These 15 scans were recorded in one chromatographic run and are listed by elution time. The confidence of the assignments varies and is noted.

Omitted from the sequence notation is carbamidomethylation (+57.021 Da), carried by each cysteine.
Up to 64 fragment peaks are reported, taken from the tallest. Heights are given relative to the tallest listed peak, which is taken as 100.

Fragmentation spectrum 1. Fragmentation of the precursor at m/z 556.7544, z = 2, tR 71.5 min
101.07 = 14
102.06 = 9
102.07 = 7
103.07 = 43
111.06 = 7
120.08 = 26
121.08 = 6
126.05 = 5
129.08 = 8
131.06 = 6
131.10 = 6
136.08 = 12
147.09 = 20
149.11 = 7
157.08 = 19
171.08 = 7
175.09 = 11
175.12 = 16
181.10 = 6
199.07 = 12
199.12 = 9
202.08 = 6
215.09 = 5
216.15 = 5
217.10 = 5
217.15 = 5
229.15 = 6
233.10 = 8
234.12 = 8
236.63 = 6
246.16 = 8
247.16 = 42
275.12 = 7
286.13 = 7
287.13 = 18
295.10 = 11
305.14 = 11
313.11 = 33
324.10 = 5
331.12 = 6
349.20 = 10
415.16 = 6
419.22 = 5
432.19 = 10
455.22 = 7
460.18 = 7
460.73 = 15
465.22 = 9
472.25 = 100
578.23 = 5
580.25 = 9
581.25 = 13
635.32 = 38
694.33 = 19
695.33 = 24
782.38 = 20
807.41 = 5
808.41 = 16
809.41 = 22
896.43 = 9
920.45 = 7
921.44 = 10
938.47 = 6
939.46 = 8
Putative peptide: ESNFYPAER
Certainty: 99%
Other candidates: -
Peaks accounted for: y1+ 175.12 | y4+ 472.25 | y4++ 236.63 | y5+ 635.32 | y6+ 782.38 | y7+ 896.43 | b3+ 331.12 | y4-NH3+ 455.22 | b2-H2O+ 199.07 | b3-H2O+ 313.11 | b4-H2O+ 460.18 | a1+ 102.06 | imm. F 120.08 | imm. Y 136.08

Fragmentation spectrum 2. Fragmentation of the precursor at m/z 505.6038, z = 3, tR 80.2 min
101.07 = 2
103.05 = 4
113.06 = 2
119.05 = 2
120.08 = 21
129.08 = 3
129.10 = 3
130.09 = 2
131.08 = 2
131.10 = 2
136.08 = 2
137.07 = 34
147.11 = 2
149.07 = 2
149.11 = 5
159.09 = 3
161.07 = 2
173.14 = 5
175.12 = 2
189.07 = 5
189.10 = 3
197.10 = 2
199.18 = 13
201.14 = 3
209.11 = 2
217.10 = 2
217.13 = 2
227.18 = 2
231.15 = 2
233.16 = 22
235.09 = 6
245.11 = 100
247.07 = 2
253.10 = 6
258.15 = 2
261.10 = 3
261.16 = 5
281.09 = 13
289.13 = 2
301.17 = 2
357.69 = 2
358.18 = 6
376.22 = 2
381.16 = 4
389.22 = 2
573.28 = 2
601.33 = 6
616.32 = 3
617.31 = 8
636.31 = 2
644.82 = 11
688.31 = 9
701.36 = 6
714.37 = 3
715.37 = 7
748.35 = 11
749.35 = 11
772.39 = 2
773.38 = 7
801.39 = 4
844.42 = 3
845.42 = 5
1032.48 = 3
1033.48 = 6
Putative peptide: LIGRPFDDPQTQK
Certainty: 99%
Other candidates: -
Peaks accounted for: y1+ 147.11 | y3+ 376.22 | y5+ 601.33 | y5++ 301.17 | y11++ 644.82 | y12++ 701.36 | b2+ 227.18 | y1-H2O+ 129.10 | y1-NH3+ 130.09 | y2-NH3+ 258.15 | y11-NH3++ 636.31 | a2+ 199.18 | imm. Q 101.07 | imm. F 120.08

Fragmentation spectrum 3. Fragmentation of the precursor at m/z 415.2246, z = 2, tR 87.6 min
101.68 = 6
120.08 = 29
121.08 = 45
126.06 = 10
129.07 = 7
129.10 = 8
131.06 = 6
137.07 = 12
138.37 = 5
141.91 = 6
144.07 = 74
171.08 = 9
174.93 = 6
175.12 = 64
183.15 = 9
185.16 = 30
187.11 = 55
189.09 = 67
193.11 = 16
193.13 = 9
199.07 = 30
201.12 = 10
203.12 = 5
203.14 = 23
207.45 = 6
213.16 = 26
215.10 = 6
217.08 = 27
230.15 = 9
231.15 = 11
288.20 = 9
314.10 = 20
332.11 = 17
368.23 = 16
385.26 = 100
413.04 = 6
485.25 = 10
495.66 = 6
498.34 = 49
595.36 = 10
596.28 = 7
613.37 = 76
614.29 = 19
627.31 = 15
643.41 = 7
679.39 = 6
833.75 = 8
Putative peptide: DTDLPLR
Certainty: 99%
Other candidates: -
Peaks accounted for: y1+ 175.12 | y2+ 288.20 | y3+ 385.26 | y4+ 498.34 | y5+ 613.37 | b2+ 217.08 | b3+ 332.11 | y3-NH3+ 368.23 | y5-H2O+ 595.36 | b2-H2O+ 199.07 | b3-H2O+ 314.10 | a2+ 189.09

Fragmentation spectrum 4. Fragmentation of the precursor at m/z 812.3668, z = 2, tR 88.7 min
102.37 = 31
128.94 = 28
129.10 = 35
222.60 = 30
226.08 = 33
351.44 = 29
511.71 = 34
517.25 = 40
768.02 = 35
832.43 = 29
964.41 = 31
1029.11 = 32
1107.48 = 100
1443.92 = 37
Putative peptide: KDLCPECDGAGFVR
Certainty: 60%
Other candidates: -
Peaks accounted for: y10+ 1107.48 | b4+ 517.25

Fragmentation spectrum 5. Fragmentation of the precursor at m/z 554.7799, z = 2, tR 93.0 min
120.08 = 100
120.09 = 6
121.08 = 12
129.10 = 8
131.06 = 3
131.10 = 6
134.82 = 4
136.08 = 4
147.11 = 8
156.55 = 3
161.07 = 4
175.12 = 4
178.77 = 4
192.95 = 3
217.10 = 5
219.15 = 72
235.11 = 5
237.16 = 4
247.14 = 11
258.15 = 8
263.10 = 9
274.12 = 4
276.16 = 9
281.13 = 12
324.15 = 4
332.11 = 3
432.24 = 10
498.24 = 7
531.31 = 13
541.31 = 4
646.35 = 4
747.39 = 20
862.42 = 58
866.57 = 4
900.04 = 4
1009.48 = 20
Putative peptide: VFDTDVGVEK
Certainty: 99%
Other candidates: -
Peaks accounted for: y1+ 147.11 | y2+ 276.16 | y4+ 432.24 | y5+ 531.31 | y6+ 646.35 | y7+ 747.39 | y8+ 862.42 | y9+ 1009.48 | b2+ 247.14 | y1-H2O+ 129.10 | y2-H2O+ 258.15 | a2+ 219.15 | int(FD-CO) 235.11 | int(FD) 263.10 | int(DTD) 332.11 | imm. F 120.08

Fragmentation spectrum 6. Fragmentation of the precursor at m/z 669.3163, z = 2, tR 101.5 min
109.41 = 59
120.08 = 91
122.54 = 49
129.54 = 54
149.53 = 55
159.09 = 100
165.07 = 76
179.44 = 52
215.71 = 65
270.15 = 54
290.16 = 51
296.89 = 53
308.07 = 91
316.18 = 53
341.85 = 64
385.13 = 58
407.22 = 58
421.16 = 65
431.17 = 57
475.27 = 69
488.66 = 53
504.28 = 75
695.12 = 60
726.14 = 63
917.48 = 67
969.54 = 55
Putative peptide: M[Oxidation]CILGENPPYK
Certainty: 90%
Other candidates: -
Peaks accounted for: y3+ 407.22 | y4+ 504.28 | y8+ 917.48 | b2+ 308.07 | b3+ 421.16

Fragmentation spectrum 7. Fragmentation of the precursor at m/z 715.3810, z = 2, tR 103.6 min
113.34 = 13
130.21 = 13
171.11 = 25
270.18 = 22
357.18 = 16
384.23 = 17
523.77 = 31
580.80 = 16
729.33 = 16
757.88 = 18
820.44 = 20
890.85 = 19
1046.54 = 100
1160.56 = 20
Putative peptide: LGVNPEASSSEIVK
Certainty: 90%
Other candidates: -
Peaks accounted for: y8+ 820.44 | y10+ 1046.54 | y10++ 523.77 | y11++ 580.80 | b2+ 171.11 | b3+ 270.18 | b4+ 384.23

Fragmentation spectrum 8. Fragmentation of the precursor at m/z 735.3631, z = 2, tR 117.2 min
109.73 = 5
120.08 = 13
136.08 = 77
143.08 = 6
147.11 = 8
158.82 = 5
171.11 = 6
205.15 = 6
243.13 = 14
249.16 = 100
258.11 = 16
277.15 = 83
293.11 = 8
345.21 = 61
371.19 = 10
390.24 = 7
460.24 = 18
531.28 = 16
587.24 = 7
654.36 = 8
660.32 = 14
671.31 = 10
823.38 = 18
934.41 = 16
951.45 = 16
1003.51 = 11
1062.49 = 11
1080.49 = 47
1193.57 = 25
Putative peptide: LYIEQYEADPTK
Certainty: 99%
Other candidates: -
Peaks accounted for: y1+ 147.11 | y3+ 345.21 | y4+ 460.24 | y5+ 531.28 | y6+ 660.32 | y7+ 823.38 | y8+ 951.45 | y9+ 1080.49 | y10+ 1193.57 | b2+ 277.15 | b3+ 390.24 | y8-NH3+ 934.41 | a2+ 249.16 | int(IE) 243.13 | int(EQ) 258.11 | int(YE) 293.11 | int(IEQ) 371.19 | imm. Y 136.08

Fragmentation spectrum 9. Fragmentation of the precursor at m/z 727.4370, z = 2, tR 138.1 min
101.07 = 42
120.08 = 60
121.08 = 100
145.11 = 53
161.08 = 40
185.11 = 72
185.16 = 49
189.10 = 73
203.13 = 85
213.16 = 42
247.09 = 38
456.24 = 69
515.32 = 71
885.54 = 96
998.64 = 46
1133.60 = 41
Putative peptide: IVDQLVIGTPGTLK
Certainty: 45%
Other candidates: IVDQIVIGTPGTLK (prob. 45%)
The sequence fits with Ile and with Leu.
Peaks accounted for for the first candidate: y5+ 515.32 | y9+ 885.54 | b2+ 213.16 | b4+ 456.24 | a2+ 185.16 | imm. Q 101.07

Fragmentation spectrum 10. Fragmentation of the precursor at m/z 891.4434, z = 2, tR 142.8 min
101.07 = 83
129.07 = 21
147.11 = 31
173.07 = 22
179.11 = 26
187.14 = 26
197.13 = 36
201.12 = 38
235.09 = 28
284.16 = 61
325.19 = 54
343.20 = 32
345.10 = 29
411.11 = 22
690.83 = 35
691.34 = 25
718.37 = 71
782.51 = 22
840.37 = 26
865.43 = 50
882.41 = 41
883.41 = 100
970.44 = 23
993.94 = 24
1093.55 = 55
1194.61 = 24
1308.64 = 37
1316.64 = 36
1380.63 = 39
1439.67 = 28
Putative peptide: LTQMNTDLFGGGDSVVK
Certainty: 90%
Other candidates: -
Peaks accounted for: y1+ 147.11 | y8+ 718.37 | y9+ 865.43 | y11+ 1093.55 | y12+ 1194.61 | y13+ 1308.64 | y14+ 1439.67 | b3+ 343.20 | b2-H2O+ 197.13 | b3-H2O+ 325.19 | a2+ 187.14 | imm. Q 101.07

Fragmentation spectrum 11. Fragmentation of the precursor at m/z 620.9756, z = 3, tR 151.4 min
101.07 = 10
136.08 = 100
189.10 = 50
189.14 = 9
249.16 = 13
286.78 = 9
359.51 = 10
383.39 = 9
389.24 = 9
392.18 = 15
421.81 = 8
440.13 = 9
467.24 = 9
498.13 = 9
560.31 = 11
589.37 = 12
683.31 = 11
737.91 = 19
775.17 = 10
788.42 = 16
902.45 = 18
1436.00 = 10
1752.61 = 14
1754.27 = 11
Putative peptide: IYDYQIYNDLGNIEK
Certainty: 90%
Other candidates: -
Peaks accounted for: y3+ 389.24 | y5+ 560.31 | y7+ 788.42 | b3+ 392.18 | b5+ 683.31 | a2+ 249.16 | imm. Q 101.07 | imm. Y 136.08

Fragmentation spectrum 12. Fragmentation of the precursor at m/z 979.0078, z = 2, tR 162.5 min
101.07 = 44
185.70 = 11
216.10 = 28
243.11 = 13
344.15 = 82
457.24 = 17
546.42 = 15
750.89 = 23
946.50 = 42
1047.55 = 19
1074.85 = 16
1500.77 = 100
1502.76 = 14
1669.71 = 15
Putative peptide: TNQLPNLETPGEVFELR
Certainty: 90%
Other candidates: -
Peaks accounted for: y8+ 946.50 | y9+ 1047.55 | y13+ 1500.77 | y13++ 750.89 | b2+ 216.10 | b3+ 344.15 | b4+ 457.24 | int(NQ) 243.11 | imm. Q 101.07

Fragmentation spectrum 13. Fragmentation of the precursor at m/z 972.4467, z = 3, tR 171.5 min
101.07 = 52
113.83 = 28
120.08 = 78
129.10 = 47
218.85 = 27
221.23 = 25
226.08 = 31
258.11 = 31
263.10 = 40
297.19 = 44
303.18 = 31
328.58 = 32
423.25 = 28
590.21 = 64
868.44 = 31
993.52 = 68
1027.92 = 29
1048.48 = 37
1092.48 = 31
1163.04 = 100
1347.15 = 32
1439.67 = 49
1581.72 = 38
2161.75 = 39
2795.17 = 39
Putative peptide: FDQEAPDDFDPAKPYADPVAFFEQR
Certainty: 90%
Other candidates: -
Peaks accounted for: y2+ 303.18 | y8+ 993.52 | y12+ 1439.67 | y15++ 868.44 | y20++ 1163.04 | b2+ 263.10 | y18-NH3++ 1048.48 | int(PAK) 297.19 | int(PDDFD) 590.21 | imm. Q 101.07 | imm. F 120.08

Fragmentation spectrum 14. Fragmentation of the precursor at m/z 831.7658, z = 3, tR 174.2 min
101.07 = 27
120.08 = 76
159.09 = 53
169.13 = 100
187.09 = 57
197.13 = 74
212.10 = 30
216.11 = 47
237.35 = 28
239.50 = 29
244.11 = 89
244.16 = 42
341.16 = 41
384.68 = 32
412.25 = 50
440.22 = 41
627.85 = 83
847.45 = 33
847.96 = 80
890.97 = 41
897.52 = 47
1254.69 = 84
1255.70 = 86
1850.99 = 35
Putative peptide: GWPVWSSPNVEPFLDEIKPAPK
Certainty: 90%
Other candidates: -
Peaks accounted for: y2+ 244.16 | y4+ 412.25 | y8+ 897.52 | y11+ 1254.69 | y11++ 627.85 | y15++ 847.45 | y16++ 890.97 | b2+ 244.11 | b3+ 341.16 | a2+ 216.11 | int(PV-CO) 169.13 | int(PV) 197.13 | int(PN) 212.10 | imm. F 120.08 | imm. W 159.09 | y11+ isotope 1255.70

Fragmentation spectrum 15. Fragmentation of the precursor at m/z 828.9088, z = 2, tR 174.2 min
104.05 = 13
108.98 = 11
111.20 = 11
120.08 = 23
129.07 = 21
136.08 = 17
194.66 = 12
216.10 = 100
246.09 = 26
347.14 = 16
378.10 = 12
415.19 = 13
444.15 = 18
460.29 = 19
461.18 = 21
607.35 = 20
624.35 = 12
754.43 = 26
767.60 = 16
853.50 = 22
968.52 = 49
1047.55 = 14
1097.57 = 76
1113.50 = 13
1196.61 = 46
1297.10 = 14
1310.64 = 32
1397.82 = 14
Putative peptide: TNMNVEDVFFTIAR
Certainty: 99%
Other candidates: -
Peaks accounted for: y4+ 460.29 | y5+ 607.35 | y6+ 754.43 | y7+ 853.50 | y8+ 968.52 | y9+ 1097.57 | y10+ 1196.61 | b2+ 216.10 | b3+ 347.14 | b4+ 461.18 | b4-NH3+ 444.15 | int(NM) 246.09 | imm. M 104.05 | imm. F 120.08

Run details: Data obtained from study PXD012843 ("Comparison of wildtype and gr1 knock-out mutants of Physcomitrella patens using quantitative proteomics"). Origin (species): Physcomitrium patens. The sample: material: protonema; treatment: low light; mixed genotypes: wild type background (plastid roGFP2 sensor line) and gr1 knockout. Enzyme used for proteolysis: trypsin. Fragmentation was carried out by HCD, with Q Exactive as the instrument.